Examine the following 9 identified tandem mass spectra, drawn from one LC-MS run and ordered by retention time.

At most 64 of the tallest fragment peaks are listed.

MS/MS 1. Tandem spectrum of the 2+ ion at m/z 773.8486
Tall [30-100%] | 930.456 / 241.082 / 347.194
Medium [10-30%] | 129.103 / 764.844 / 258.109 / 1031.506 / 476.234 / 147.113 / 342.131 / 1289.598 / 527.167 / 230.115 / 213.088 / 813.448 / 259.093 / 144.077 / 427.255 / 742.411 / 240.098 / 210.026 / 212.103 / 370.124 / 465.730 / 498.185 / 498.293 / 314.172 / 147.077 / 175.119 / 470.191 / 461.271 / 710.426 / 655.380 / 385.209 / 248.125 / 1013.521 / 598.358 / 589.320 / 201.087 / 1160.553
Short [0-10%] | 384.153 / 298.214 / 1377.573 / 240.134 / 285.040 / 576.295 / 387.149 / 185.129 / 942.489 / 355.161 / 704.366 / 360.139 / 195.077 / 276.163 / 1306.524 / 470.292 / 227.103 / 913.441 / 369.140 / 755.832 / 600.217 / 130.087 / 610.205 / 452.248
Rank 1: QEEETPEQDSNLK
Reliability: almost certain, 99%
Bonds covered: 8 of 12 | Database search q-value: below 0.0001
Interpreted peaks: 129.103 (y1-H2O), 130.087 (y1-NH3), 147.113 (y1), 227.103 (internal PE), 230.115 (a2), 240.098 (b2-H2O), 241.082 (b2-NH3), 258.109 (b2), 259.093 (internal EE), 342.131 (internal EET-H2O), 355.161 (internal PEQ), 360.139 (internal EET), 369.140 (b3-H2O), 370.124 (b3-NH3), 387.149 (b3), 461.271 (y4), 465.730 (y8²⁺), 470.191 (internal PEQD), 498.185 (b4-H2O), 576.295 (y5), 600.217 (b5-NH3), 704.366 (y6), 764.844 (precursor-H2O²⁺), 913.441 (y8-NH3), 930.456 (y8), 1031.506 (y9), 1160.553 (y10), 1289.598 (y11)

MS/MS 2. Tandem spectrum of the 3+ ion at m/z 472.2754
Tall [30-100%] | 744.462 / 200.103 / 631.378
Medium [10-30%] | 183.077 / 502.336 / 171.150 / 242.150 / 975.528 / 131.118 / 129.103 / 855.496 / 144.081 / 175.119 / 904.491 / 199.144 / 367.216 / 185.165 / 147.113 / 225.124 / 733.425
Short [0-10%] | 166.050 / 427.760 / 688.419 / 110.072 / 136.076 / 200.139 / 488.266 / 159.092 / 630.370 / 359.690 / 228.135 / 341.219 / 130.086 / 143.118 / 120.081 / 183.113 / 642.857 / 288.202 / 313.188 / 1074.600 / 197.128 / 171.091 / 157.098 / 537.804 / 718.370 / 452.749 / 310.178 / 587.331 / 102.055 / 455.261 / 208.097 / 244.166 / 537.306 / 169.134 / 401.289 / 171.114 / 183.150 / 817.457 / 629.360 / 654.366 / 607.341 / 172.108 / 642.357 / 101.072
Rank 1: LQVVASEWNLKK
Reliability: almost certain, 99%
Bonds covered: 8 of 11 | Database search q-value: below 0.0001
Interpreted peaks: 101.072 (immonium Q), 102.055 (immonium E), 129.103 (y1-H2O), 130.086 (y1-NH3), 147.113 (y1), 159.092 (immonium W), 225.124 (b2-NH3), 242.150 (b2), 341.219 (b3), 452.749 (y7²⁺), 488.266 (y8²⁺), 502.336 (y4), 537.804 (y9²⁺), 587.331 (y10²⁺), 642.357 (y11-H2O²⁺), 642.857 (y11-NH3²⁺), 688.419 (y5), 817.457 (y6), 904.491 (y7), 975.528 (y8), 1074.600 (y9)

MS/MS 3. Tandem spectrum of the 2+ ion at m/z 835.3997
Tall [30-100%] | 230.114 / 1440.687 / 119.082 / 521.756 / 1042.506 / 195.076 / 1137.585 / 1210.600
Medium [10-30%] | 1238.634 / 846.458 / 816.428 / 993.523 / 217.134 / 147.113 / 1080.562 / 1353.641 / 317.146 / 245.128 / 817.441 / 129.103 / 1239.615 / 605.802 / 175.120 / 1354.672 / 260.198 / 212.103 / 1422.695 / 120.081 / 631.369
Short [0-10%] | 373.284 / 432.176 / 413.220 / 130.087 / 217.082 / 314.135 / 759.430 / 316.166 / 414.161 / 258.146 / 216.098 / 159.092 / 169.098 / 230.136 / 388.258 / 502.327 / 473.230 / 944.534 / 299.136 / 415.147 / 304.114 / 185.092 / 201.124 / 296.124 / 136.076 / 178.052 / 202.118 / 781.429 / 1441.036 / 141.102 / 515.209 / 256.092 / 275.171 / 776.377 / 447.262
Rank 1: TQSDTGSFSQEELLK
Reliability: almost certain, 99%
Bonds covered: 13 of 14 | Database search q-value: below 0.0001
Interpreted peaks: 120.081 (immonium F), 129.103 (y1-H2O), 130.087 (y1-NH3), 147.113 (y1), 202.118 (a2), 212.103 (b2-H2O), 216.098 (internal QS), 217.082 (internal DT), 230.114 (b2), 260.198 (y2), 299.136 (b3-H2O), 304.114 (internal SDT), 317.146 (b3), 373.284 (y3), 414.161 (b4-H2O), 415.147 (b4-NH3), 432.176 (b4), 502.327 (y4), 515.209 (b5-H2O), 631.369 (y5), 759.430 (y6), 776.377 (y14-NH3²⁺), 846.458 (y7), 993.523 (y8), 1080.562 (y9), 1137.585 (y10), 1238.634 (y11), 1353.641 (y12), 1422.695 (y13-H2O), 1440.687 (y13)

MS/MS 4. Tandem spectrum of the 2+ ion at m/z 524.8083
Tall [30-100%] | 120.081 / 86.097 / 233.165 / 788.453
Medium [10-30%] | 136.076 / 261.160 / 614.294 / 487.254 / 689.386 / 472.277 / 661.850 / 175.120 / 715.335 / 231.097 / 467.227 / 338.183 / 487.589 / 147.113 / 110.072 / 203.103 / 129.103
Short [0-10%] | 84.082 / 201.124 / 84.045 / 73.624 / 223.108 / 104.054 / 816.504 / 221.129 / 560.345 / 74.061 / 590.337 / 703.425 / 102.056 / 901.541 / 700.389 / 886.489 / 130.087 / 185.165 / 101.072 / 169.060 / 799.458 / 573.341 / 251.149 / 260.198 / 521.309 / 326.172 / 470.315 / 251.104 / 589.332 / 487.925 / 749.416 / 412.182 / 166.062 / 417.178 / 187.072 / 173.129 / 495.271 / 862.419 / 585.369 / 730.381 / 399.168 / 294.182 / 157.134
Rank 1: FLVENSVLK
Reliability: almost certain, 99%
Bonds covered: 6 of 8 | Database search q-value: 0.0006
Interpreted peaks: 84.045 (immonium E-H2O), 84.082 (immonium K-NH3), 86.097 (immonium L/I), 102.056 (immonium E), 120.081 (immonium F), 129.103 (y1-H2O), 130.087 (y1-NH3), 147.113 (y1), 233.165 (a2), 260.198 (y2), 261.160 (b2), 560.345 (y5), 689.386 (y6), 788.453 (y7), 901.541 (y8)

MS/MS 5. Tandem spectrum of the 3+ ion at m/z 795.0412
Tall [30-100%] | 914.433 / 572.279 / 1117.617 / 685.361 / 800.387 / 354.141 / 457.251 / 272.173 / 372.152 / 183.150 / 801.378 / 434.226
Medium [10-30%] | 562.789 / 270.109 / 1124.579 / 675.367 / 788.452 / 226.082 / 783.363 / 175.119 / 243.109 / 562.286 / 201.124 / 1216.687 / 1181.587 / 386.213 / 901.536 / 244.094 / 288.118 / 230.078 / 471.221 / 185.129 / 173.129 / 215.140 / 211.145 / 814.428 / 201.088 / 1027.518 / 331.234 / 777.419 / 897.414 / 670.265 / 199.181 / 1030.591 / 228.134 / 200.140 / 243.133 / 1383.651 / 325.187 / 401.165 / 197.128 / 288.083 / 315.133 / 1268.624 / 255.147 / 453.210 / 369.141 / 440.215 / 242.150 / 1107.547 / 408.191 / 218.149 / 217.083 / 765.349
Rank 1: GTELDDGIQADSGPINDIDANPR
Reliability: almost certain, 99%
Bonds covered: 14 of 22 | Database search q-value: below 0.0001
Interpreted peaks: 175.119 (y1), 183.150 (internal PI-CO), 200.140 (internal IN-CO), 211.145 (internal PI), 215.140 (internal EL-CO), 228.134 (internal IN), 230.078 (internal ND), 242.150 (internal IQ), 243.133 (internal EL), 255.147 (y2-NH3), 270.109 (b3-H2O), 272.173 (y2), 288.083 (internal DDG), 288.118 (b3), 315.133 (internal QAD), 325.187 (internal PIN), 386.213 (y3), 401.165 (internal LDDG), 440.215 (internal PIND), 457.251 (y4), 562.789 (y10²⁺), 572.279 (y5), 670.265 (b7-H2O), 685.361 (y6), 800.387 (y7), 897.414 (y8-NH3), 914.433 (y8), 1027.518 (y9), 1107.547 (y10-NH3), 1124.579 (y10), 1181.587 (y11), 1268.624 (y12), 1383.651 (y13)

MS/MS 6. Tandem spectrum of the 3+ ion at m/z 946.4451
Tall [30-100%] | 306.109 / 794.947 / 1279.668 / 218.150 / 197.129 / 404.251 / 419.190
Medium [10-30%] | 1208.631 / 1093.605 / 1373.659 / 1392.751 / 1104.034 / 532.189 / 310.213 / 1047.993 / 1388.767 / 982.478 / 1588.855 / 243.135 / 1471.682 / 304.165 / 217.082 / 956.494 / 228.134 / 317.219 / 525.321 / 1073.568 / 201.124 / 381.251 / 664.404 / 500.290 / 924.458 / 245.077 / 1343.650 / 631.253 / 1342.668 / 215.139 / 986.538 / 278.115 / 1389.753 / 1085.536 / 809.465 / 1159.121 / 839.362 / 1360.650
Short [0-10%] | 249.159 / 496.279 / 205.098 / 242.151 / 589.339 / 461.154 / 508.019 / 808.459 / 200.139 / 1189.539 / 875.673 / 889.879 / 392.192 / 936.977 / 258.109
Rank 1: TDEDAVLMDGLTESDTASVNENGLGKR
Reliability: highly likely, 90%
Bonds covered: 7 of 26 | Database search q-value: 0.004
Interpreted peaks: 217.082 (b2), 461.154 (b4), 532.189 (b5), 631.253 (b6), 924.458 (y18²⁺), 986.538 (y9), 1073.568 (y10), 1104.034 (y21²⁺), 1342.668 (y13-H2O), 1343.650 (y13-NH3)
Probable second peptide in the scan: FGVPVIADGGIQNVGHIAK/2 at m/z 946.53, with 205.098 (b2), 218.150 (y2), 304.165 (b3), 500.290 (b5), 1093.605 (y11), 1208.631 (y12), 1279.668 (y13), 1392.751 (y14)

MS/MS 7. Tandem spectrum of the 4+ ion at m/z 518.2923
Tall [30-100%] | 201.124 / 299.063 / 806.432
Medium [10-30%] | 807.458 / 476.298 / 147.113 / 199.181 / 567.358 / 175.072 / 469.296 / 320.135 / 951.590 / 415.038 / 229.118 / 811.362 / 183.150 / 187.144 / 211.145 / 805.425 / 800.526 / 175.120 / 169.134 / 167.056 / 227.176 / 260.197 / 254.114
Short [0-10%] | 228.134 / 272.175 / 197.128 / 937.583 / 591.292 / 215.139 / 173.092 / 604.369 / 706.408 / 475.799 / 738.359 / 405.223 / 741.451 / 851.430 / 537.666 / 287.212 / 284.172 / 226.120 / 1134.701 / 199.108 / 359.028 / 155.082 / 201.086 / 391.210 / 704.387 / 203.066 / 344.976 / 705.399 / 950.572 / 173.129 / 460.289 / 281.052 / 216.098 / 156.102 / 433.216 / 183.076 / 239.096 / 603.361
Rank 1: DSEQHGGLIPVHSLNLLLK
Reliability: highly likely, 90%
Bonds covered: 8 of 18 | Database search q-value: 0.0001
Interpreted peaks: 147.113 (y1), 175.072 (a2), 187.144 (y3²⁺), 203.066 (b2), 260.197 (y2), 460.289 (y8-H2O²⁺), 469.296 (y8²⁺), 537.666 (y15³⁺), 567.358 (y10²⁺), 800.526 (y7), 937.583 (y8)

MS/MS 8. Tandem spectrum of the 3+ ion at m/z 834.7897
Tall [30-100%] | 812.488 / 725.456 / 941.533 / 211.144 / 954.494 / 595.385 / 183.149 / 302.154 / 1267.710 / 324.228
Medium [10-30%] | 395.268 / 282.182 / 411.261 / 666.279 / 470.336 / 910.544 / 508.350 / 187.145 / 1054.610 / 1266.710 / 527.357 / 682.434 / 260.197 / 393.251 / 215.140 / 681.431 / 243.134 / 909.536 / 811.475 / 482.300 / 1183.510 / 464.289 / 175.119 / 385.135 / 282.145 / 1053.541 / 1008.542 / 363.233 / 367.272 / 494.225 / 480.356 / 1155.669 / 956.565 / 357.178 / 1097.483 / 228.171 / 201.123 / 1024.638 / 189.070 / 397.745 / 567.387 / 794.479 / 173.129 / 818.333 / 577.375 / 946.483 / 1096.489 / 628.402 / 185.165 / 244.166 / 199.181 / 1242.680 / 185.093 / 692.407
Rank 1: LAPLLSPPSPDGDSTLESPTGPLLK
Reliability: almost certain, 98%
Bonds covered: 14 of 24 | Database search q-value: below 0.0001
Interpreted peaks: 173.129 (internal LS-CO), 183.149 (internal PL-CO), 185.093 (internal SP), 187.145 (y3²⁺), 201.123 (internal LS), 211.144 (internal PL), 215.140 (internal TL), 243.134 (internal LE), 260.197 (y2), 282.145 (internal SPP), 282.182 (b3), 324.228 (internal PLL), 363.233 (y7²⁺), 367.272 (a4), 385.135 (internal PDGD), 395.268 (b4), 397.745 (y8-H2O²⁺), 411.261 (internal PLLS), 470.336 (y4), 480.356 (a5), 494.225 (internal PPSPD), 508.350 (b5), 527.357 (y5), 567.387 (a6), 577.375 (b6-H2O), 595.385 (b6), 628.402 (y6), 725.456 (y7), 794.479 (y8-H2O), 812.488 (y8), 941.533 (y9), 954.494 (y19²⁺), 1054.610 (y10), 1155.669 (y11)

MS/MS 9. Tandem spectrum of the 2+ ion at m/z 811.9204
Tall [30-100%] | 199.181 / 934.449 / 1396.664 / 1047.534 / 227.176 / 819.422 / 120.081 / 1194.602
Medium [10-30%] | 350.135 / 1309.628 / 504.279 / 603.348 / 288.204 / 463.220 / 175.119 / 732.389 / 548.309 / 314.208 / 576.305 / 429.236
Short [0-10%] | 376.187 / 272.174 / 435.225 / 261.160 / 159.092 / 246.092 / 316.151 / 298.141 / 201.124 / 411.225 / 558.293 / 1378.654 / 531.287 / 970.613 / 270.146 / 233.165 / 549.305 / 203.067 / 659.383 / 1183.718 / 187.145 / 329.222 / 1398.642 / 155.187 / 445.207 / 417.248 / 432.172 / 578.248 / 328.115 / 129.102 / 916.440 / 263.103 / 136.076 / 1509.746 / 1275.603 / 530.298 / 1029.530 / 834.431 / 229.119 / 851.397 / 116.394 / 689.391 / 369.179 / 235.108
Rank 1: LLSDFLDSEVSELR
Reliability: almost certain, 99%
Bonds covered: 13 of 13 | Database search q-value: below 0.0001
Interpreted peaks: 120.081 (immonium F), 175.119 (y1), 199.181 (a2), 201.124 (internal LS), 203.067 (internal SD), 227.176 (b2), 229.119 (internal LD), 233.165 (internal FL-CO), 235.108 (internal DF-CO), 261.160 (internal FL), 263.103 (internal DF), 288.204 (y2), 298.141 (internal LSD-H2O), 314.208 (b3), 316.151 (internal LSD), 350.135 (internal SDF), 376.187 (internal DFL), 411.225 (b4-H2O), 417.248 (y3), 429.236 (b4), 463.220 (internal LSDF), 504.279 (y4), 548.309 (a5), 558.293 (b5-H2O), 576.305 (b5), 603.348 (y5), 689.391 (b6), 732.389 (y6), 819.422 (y7), 916.440 (y8-H2O), 934.449 (y8), 1029.530 (y9-H2O), 1047.534 (y9), 1194.602 (y10), 1309.628 (y11), 1378.654 (y12-H2O), 1396.664 (y12), 1509.746 (y13)

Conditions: Sample origin: Mus musculus. Enzymatic digestion was performed using trypsin. Instrument = Q Exactive Plus; fragmentation = HCD.